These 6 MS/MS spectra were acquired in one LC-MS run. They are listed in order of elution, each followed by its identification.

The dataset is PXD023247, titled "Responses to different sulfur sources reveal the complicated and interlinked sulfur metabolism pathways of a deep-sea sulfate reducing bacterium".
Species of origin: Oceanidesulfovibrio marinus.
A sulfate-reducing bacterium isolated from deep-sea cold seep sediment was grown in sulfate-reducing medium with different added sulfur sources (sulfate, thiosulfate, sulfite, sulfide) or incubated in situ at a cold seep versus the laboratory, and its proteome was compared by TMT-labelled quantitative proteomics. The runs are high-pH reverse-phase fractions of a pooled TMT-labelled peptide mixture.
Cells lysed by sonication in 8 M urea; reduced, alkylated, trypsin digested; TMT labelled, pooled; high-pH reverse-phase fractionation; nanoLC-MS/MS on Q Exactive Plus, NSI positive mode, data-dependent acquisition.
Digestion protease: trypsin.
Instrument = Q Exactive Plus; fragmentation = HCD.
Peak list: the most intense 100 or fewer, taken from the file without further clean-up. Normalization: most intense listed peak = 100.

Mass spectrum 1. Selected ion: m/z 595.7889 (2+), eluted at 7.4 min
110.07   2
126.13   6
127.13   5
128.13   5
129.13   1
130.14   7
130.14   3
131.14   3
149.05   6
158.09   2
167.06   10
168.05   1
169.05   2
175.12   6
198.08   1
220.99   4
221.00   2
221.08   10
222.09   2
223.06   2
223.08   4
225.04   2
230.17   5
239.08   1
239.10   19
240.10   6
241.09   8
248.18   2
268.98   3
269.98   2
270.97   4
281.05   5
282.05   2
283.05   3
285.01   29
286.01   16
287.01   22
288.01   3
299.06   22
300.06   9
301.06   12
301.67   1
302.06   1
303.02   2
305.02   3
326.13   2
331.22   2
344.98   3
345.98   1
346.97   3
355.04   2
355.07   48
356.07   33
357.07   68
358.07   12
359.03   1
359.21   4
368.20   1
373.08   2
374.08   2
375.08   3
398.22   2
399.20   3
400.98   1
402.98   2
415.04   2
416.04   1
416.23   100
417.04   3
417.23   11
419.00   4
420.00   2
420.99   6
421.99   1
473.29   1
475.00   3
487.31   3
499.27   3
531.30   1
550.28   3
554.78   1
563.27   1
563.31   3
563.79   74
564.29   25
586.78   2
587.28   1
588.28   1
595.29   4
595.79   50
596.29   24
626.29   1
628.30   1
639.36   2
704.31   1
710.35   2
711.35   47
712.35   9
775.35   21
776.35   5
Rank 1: [TMT6plex]-EGM[Oxidation]PDPSGR
Posterior probability: 0.95
Calculated monoisotopic mass: 1189.5600 Da; Stretches of unproven order: G2-M3, P4-D5, P6-G8
Peak labels: y4 = 416.23 | parent-CH4SO^2+ = 563.79 | parent^2+ = 595.79 | b5-CH4SO = 711.35 | parent-CH4SO^2+ iso1 = 564.29 | parent^2+ iso1 = 596.29 | b5 = 775.35 | y4 iso1 = 417.23 | b5-CH4SO iso1 = 712.35 | tag reporter = 130.14 | tag reporter = 126.13 | y1 = 175.12 | b5 iso1 = 776.35 | tag reporter = 127.13 | tag reporter = 128.13 | tag ion = 230.17 | b1 = 359.21 | tag reporter = 130.14 | y4-NH3 = 399.20 | tag reporter = 131.14 | b3-CH4SO = 499.27 | parent-H2O^2+ = 586.78 | y4-H2O = 398.22 | y1-NH3 = 158.09 | a1 = 331.22 | b3 = 563.27 | parent-H2O^2+ iso1 = 587.28 | tag reporter = 129.13 | y6 = 628.30

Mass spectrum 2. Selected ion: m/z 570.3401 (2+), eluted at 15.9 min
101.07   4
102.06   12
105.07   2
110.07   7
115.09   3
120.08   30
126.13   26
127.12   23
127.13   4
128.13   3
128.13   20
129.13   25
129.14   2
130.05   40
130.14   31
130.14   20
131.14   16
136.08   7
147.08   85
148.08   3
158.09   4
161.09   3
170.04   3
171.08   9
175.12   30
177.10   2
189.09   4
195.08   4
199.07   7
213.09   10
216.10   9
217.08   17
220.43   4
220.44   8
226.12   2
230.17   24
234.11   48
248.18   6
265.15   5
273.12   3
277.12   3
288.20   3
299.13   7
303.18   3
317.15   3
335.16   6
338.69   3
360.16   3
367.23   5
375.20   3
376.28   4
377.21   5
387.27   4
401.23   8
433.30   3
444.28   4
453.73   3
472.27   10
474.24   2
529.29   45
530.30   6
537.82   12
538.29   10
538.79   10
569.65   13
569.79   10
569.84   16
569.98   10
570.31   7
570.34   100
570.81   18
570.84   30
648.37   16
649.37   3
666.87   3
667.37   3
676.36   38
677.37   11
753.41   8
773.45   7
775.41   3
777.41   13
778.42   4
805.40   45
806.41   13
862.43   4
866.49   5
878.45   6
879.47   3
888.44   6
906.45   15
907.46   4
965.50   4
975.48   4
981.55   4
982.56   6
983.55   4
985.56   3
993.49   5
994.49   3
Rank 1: [TMT6plex]-HASVELVR
Posterior probability: 0.90
Calculated monoisotopic mass: 1138.6661 Da; Stretches of unproven order: A2-E5
Peak labels: parent^2+ = 570.34 | tag reporter = 130.14 | parent^2+ iso1 = 570.84 | y1 = 175.12 | tag reporter = 126.13 | tag reporter = 129.13 | tag ion = 230.17 | tag reporter = 127.12 | tag reporter = 130.14 | tag reporter = 128.13 | tag reporter = 131.14 | imm(E) = 102.06 | b5 = 753.41 | imm(H) = 110.07 | y7 = 773.45 | b5^2+ = 377.21 | b6 = 866.49 | b1 = 367.23 | y1-NH3 = 158.09 | y3 = 387.27 | tag reporter = 127.13 | tag reporter = 128.13 | tag reporter = 129.14

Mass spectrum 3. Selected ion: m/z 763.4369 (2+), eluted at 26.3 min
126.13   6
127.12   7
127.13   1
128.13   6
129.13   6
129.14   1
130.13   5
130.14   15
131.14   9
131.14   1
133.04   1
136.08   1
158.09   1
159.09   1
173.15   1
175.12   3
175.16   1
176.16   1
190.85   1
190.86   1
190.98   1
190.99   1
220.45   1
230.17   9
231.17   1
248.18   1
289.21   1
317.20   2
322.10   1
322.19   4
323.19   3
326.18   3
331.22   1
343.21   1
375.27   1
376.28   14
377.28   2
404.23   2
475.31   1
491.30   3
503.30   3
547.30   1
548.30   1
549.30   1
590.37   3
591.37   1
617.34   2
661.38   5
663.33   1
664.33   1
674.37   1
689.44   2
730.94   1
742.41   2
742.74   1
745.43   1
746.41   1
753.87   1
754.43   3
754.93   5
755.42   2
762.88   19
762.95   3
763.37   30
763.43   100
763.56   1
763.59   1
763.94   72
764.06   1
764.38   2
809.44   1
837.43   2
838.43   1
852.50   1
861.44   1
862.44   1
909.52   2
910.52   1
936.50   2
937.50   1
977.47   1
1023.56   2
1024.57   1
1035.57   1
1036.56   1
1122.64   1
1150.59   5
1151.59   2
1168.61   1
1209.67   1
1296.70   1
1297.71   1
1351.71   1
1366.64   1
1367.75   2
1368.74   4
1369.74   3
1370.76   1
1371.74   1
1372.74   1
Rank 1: [TMT6plex]-SSVNGYVVDK[TMT6plex]
Posterior probability: 0.99
Calculated monoisotopic mass: 1524.8554 Da; Stretches of unproven order: none
Peak labels: parent^2+ = 763.43 | parent^2+ iso1 = 763.94 | tag reporter = 130.14 | y1 = 376.28 | tag reporter = 131.14 | tag ion = 230.17 | tag reporter = 127.12 | tag reporter = 126.13 | tag reporter = 129.13 | tag reporter = 128.13 | parent-NH3^2+ = 754.93 | b9 = 1150.59 | tag reporter = 130.13 | parent-H2O^2+ = 754.43 | y3 = 590.37 | y2 = 491.30 | b3 = 503.30 | parent-NH3^2+ iso1 = 755.42 | b7 = 936.50 | b2 = 404.23 | b4 = 617.34 | b1 = 317.20 | b6 = 837.43 | y7 = 1023.56 | b9 iso1 = 1151.59 | y4 = 689.44 | y6 = 909.52 | y1 iso1 = 377.28 | b8 = 1035.57 | b5 = 674.37 | tag reporter = 129.14 | a3 = 475.31 | y9 = 1209.67 | b6 iso1 = 838.43 | a6 = 809.44 | imm(Y) = 136.08 | y7 iso1 = 1024.57 | b7 iso1 = 937.50 | tag ion iso1 = 231.17 | y5 = 852.50 | tag reporter = 131.14 | tag reporter = 127.13 | y8 = 1122.64 | b8 iso1 = 1036.56 | a1 = 289.21 | y6 iso1 = 910.52 | y3 iso1 = 591.37

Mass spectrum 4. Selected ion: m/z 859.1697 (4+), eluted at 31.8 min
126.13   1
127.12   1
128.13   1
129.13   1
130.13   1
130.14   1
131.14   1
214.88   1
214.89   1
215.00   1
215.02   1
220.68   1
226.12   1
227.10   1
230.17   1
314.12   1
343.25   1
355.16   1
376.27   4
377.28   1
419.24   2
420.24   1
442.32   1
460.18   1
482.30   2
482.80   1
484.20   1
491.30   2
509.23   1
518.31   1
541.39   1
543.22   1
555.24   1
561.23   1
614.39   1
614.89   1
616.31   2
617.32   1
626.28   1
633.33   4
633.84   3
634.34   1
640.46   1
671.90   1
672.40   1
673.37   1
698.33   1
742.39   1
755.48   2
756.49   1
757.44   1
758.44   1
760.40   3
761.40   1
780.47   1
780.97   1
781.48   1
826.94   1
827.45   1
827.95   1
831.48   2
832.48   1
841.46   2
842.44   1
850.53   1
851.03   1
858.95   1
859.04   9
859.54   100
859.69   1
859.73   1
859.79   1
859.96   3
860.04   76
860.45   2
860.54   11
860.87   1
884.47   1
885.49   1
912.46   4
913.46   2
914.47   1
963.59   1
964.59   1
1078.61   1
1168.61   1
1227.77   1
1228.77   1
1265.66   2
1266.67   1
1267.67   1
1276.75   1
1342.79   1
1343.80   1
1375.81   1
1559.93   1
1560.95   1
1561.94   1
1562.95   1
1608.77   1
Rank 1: [TMT6plex]-QEEPQAPEQEAAAPSM[Oxidation]QTPPGEQPAAVPFR
Posterior probability: 0.99
Calculated monoisotopic mass: 3432.6459 Da; Stretches of unproven order: Q1-E3, P4-A6, P7-A13, P14-T18, P20-E22, P24-A26, P28-R30
Peak labels: b6 = 912.46 | y12^2+ = 633.33 | y12^2+ iso1 = 633.84 | y12 = 1265.66 | b6 iso1 = 913.46 | b3 = 616.31 | y3 = 419.24 | y12 iso1 = 1266.67 | tag ion = 230.17 | int EPQ = 355.16 | y7 = 757.44 | tag reporter = 130.13 | y12^2+ iso2 = 634.34 | int PSM[Oxidation]QT = 561.23 | tag reporter = 129.13 | tag reporter = 128.13 | int EEPQ = 484.20 | tag reporter = 127.12 | tag reporter = 126.13 | tag reporter = 130.14 | int PSM[Oxidation]Q = 460.18 | int PEQEA = 555.24 | y7 iso1 = 758.44 | y12 iso2 = 1267.67 | b6 iso2 = 914.47 | b3 iso1 = 617.32 | y11 = 1168.61 | b13 = 1608.77 | y8 = 885.49 | y4 = 518.31 | int PEQEAA = 626.28 | tag reporter = 131.14 | a6 = 884.47 | int PPGEQ = 509.23 | y3 iso1 = 420.24
Apparently also in the isolation window: [TMT6plex]-IVVVDK[TMT6plex]DDK[TMT6plex] (2+), giving y1 = 376.27 | b2 = 442.32 | y2 = 491.30 | b3 = 541.39 | b4 = 640.46 | b5 = 755.48 | y4 = 963.59 | y5 = 1078.61 | b7 = 1227.77 | y7 = 1276.75 | b8 = 1342.79 | y8 = 1375.81

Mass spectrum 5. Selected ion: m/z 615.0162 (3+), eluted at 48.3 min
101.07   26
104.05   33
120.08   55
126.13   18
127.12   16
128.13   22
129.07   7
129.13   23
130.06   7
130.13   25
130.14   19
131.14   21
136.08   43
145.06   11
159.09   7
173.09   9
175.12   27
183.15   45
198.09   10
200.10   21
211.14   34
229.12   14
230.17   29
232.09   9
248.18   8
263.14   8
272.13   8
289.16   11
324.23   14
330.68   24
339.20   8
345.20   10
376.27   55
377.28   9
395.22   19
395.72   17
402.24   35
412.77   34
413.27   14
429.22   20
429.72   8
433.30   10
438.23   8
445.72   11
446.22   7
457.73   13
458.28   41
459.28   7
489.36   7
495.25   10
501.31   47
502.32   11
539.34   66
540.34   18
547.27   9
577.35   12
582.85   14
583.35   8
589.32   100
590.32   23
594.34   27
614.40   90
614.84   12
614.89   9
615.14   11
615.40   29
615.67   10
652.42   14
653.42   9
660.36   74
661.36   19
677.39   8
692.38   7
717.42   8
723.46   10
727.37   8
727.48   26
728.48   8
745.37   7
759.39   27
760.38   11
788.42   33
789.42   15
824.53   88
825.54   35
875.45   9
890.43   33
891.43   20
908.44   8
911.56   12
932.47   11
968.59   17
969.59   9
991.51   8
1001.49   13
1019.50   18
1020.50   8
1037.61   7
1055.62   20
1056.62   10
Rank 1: [TMT6plex]-DLMAQSGSPLLVLNR
Posterior probability: 0.99
Calculated monoisotopic mass: 1842.0236 Da; Stretches of unproven order: none
Peak labels: b3 = 589.32 | y7 = 824.53 | b4 = 660.36 | y4 = 501.31 | int PL-CO = 183.15 | b2 = 458.28 | y3 = 402.24 | y7 iso1 = 825.54 | y7^2+ = 412.77 | int PL = 211.14 | imm(M) = 104.05 | b5 = 788.42 | tag ion = 230.17 | y1 = 175.12 | imm(Q) = 101.07 | y6 = 727.48 | tag reporter = 130.13 | b3 iso1 = 590.32 | tag reporter = 129.13 | tag reporter = 128.13 | tag reporter = 131.14 | int AQ = 200.10 | y10 = 1055.62 | tag reporter = 130.14 | b4 iso1 = 661.36 | tag reporter = 126.13 | b8 = 1019.50 | y9 = 968.59 | tag reporter = 127.12 | b5 iso1 = 789.42 | y7^2+ iso1 = 413.27 | int PLL = 324.23 | b8-H2O = 1001.49 | y8 = 911.56 | y2 = 289.16 | int SG = 145.06 | b7 = 932.47 | y4 iso1 = 502.32 | y10 iso1 = 1056.62 | b1 = 345.20 | int SGS = 232.09 | b6 = 875.45 | y9 iso1 = 969.59 | y6 iso1 = 728.48 | a8 = 991.51 | b8 iso1 = 1020.50 | y2-NH3 = 272.13 | y10-H2O = 1037.61 | b2 iso1 = 459.28

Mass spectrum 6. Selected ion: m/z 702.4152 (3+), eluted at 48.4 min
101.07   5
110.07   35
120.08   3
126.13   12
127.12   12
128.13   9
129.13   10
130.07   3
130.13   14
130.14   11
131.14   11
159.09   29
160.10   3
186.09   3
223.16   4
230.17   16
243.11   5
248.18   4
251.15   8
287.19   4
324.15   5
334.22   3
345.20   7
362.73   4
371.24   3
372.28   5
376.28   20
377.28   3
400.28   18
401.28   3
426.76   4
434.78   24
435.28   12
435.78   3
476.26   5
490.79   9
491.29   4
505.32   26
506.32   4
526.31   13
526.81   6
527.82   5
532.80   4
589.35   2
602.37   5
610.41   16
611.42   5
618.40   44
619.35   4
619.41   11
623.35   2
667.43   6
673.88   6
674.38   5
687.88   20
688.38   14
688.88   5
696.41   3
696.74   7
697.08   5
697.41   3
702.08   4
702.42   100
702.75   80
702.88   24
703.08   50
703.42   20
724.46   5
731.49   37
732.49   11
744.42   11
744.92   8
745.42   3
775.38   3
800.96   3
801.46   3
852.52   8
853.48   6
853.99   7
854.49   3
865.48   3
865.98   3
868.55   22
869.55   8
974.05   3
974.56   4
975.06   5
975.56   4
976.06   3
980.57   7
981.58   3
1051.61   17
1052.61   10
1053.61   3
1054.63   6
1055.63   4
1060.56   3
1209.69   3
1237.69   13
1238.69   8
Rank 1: [TMT6plex]-GLPIGGQQAWHLLEK[TMT6plex]
Posterior probability: 0.99
Calculated monoisotopic mass: 2104.2199 Da; Stretches of unproven order: P3-I4
Peak labels: parent^3+ = 702.42 | parent^3+ iso1 = 702.75 | parent^3+ iso2 = 703.08 | y3 = 618.40 | y4 = 731.49 | imm(H) = 110.07 | imm(W) = 159.09 | y2 = 505.32 | y5^2+ = 434.78 | y5 = 868.55 | b11^2+ = 687.88 | y1 = 376.28 | parent^3+ iso3 = 703.42 | b2 = 400.28 | b9 = 1051.61 | tag ion = 230.17 | b4 = 610.41 | tag reporter = 130.13 | b11^2+ iso1 = 688.38 | b10 = 1237.69 | tag reporter = 127.12 | tag reporter = 126.13 | y5^2+ iso1 = 435.28 | tag reporter = 131.14 | y3 iso1 = 619.41 | y4 iso1 = 732.49 | b12^2+ = 744.42 | tag reporter = 130.14 | b9 iso1 = 1052.61 | tag reporter = 129.13 | tag reporter = 128.13 | y5 iso1 = 869.55 | b12^2+ iso1 = 744.92 | b7 = 852.52 | int HL = 251.15 | b10 iso1 = 1238.69 | parent-NH3^3+ = 696.74 | b8 = 980.57 | y13^2+ iso1 = 853.99 | y13^2+ = 853.48 | y6 = 1054.63 | b5 = 667.43 | a2 = 372.28 | parent-NH3^3+ iso1 = 697.08 | imm(Q) = 101.07 | b6 = 724.46 | int GGQ = 243.11 | int WH = 324.15 | b4 iso1 = 611.42 | b11^2+ iso2 = 688.88 | int HL-CO = 223.16 | y2 iso1 = 506.32 | b1 = 287.19 | y6 iso1 = 1055.63 | parent-H2O^3+ = 696.41 | y1 iso1 = 377.28 | b13^2+ = 800.96 | b8 iso1 = 981.58 | b13^2+ iso1 = 801.46 | y5^2+ iso2 = 435.78 | int GQ = 186.09 | a10 = 1209.69 | imm(W) iso1 = 160.10 | b14^2+ = 865.48 | y13^2+ iso2 = 854.49 | b12^2+ iso2 = 745.42 | b9 iso2 = 1053.61 | parent-NH3^3+ iso2 = 697.41 | b2 iso1 = 401.28 | b14^2+ iso1 = 865.98